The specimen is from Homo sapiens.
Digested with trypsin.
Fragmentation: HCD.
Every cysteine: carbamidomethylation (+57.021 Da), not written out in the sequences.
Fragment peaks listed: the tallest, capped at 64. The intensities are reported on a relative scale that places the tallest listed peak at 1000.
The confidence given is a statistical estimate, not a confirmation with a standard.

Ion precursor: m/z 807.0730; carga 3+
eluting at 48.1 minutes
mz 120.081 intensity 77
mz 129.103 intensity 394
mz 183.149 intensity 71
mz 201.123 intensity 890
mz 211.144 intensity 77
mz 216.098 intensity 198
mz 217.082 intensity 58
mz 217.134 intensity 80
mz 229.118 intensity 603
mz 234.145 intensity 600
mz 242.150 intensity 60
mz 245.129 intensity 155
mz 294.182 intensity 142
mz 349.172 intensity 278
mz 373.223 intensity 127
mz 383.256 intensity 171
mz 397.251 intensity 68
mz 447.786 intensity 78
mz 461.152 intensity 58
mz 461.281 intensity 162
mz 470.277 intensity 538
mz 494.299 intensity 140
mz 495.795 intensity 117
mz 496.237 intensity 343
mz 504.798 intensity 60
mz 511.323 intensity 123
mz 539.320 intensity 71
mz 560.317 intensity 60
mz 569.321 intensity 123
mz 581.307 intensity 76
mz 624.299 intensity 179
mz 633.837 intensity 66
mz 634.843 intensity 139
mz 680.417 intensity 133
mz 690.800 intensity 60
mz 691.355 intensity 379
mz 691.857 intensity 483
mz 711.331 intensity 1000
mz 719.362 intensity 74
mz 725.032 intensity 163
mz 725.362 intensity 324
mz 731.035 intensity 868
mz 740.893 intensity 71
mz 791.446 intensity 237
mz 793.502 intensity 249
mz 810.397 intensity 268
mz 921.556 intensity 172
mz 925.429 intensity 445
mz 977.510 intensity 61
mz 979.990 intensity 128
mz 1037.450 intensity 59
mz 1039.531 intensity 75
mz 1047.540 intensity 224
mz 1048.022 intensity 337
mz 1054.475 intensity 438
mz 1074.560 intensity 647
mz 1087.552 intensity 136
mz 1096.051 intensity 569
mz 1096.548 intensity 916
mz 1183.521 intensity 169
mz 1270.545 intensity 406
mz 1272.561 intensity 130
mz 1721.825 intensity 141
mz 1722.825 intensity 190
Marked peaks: 120.081 [immonium F]; 129.103 [y1-H2O]; 183.149 [int(PL-CO)]; 201.123 [a2]; 211.144 [int(PL)]; 216.098 [int(QS)]; 217.082 [int(SE)]; 217.134 [int(PF-CO)]; 229.118 [b2]; 234.145 [y2]; 242.150 [int(LQ)]; 245.129 [int(PF)]; 349.172 [y3]; 373.223 [int(PFK)]; 461.152 [int(SEED)]; 470.277 [int(PPFK)]; 496.237 [y4]; 539.320 [int(PLLQS)]; 624.299 [y5]; 680.417 [int(PPFKPL)]; 690.800 [y12-H2O 2+]; 711.331 [y6]; 731.035 [y19 3+]; 810.397 [y7]; 925.429 [y8]; 1037.450 [y9-NH3]; 1054.475 [y9]; 1096.051 [y19 2+]; 1096.548 [y19 2+ iso1]; 1183.521 [y10]; 1270.545 [y11]; 1721.825 [y15]; 1722.825 [y15 iso1]
Suggested sequence: VEPPFKPLLQSEEDVSQFDSK
Conf.: 0.99
PTMs: none
Formula: C109H167N25O37
Calculated monoisotopic mass: 2418.1955 Da
Error: +0.7 ppm
Intensity explained: 66%
Bonds covered: 12 of 20
Protein: Ribosomal protein S6 kinase beta-1 (RPS6KB1, P23443)
Position in protein: 365-385
Measured neutral mass: 2418.197 Da